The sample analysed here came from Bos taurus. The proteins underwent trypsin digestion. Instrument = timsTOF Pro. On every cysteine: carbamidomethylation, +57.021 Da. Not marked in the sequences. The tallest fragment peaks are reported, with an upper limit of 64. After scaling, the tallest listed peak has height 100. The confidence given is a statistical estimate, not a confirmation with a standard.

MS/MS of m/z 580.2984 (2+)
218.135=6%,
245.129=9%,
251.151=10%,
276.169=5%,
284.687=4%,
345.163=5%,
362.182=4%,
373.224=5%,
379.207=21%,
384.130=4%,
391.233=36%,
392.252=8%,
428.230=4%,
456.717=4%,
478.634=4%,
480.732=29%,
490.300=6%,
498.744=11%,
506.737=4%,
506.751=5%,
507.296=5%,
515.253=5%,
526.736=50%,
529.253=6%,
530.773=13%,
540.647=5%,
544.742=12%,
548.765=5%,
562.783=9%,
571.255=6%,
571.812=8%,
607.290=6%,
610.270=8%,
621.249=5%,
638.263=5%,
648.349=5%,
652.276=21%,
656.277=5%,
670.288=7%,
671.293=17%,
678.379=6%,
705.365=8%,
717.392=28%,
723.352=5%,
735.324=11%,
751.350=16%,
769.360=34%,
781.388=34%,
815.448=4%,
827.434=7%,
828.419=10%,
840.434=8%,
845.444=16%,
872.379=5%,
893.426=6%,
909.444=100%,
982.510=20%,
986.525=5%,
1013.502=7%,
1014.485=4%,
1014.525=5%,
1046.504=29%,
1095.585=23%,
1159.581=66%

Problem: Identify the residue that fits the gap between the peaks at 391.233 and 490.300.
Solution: The difference is 99.067, which corresponds to valine (V), residue mass 99.068.

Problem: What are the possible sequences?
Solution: LHQGM(ox)SVPFK
Estimated confidence: 99%

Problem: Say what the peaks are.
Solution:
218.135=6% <unknown>,
245.129=9% <int. PF>,
251.151=10% <b2>,
276.169=5% <y2-H2O>,
284.687=4% <unknown>,
345.163=5% <unknown>,
362.182=4% <b3-NH3>,
373.224=5% <y3-H2O>,
379.207=21% <b3>,
384.130=4% <unknown>,
391.233=36% <y3>,
392.252=8% <unknown>,
428.230=4% <unknown>,
456.717=4% <unknown>,
478.634=4% <unknown>,
480.732=29% <unknown>,
490.300=6% <y4>,
498.744=11% <unknown>,
506.737=4% <unknown>,
506.751=5% <unknown>,
507.296=5% <unknown>,
515.253=5% <unknown>,
526.736=50% <unknown>,
529.253=6% <unknown>,
530.773=13% <unknown>,
540.647=5% <unknown>,
544.742=12% <unknown>,
548.765=5% <unknown>,
562.783=9% <unknown>,
571.255=6% <unknown>,
571.812=8% <unknown>,
607.290=6% <unknown>,
610.270=8% <unknown>,
621.249=5% <unknown>,
638.263=5% <unknown>,
648.349=5% <unknown>,
652.276=21% <b6-H2O>,
656.277=5% <unknown>,
670.288=7% <b6>,
671.293=17% <unknown>,
678.379=6% <unknown>,
705.365=8% <b7-CH4SO>,
717.392=28% <y7-CH4SO>,
723.352=5% <unknown>,
735.324=11% <unknown>,
751.350=16% <b7-H2O>,
769.360=34% <b7>,
781.388=34% <y7>,
815.448=4% <unknown>,
827.434=7% <unknown>,
828.419=10% <unknown>,
840.434=8% <unknown>,
845.444=16% <y8-CH4SO>,
872.379=5% <unknown>,
893.426=6% <unknown>,
909.444=100% <y8>,
982.510=20% <y9-CH4SO>,
986.525=5% <unknown>,
1013.502=7% <unknown>,
1014.485=4% <unknown>,
1014.525=5% <unknown>,
1046.504=29% <y9>,
1095.585=23% <unknown>,
1159.581=66% <precursor>

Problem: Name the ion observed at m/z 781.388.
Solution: The peak at m/z 781.388 belongs to y7, i.e. the last 7 residues (GMSVPFK), charge 1+.

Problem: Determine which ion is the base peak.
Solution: For m/z 909.444, the assignment is y8: the last 8 residues (QGMSVPFK), charge 1+.

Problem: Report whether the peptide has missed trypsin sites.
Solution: No, none.

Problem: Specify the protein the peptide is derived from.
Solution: Ragulator complex protein LAMTOR4 (LAMTOR4, Q2M2U3), residues 55 to 64.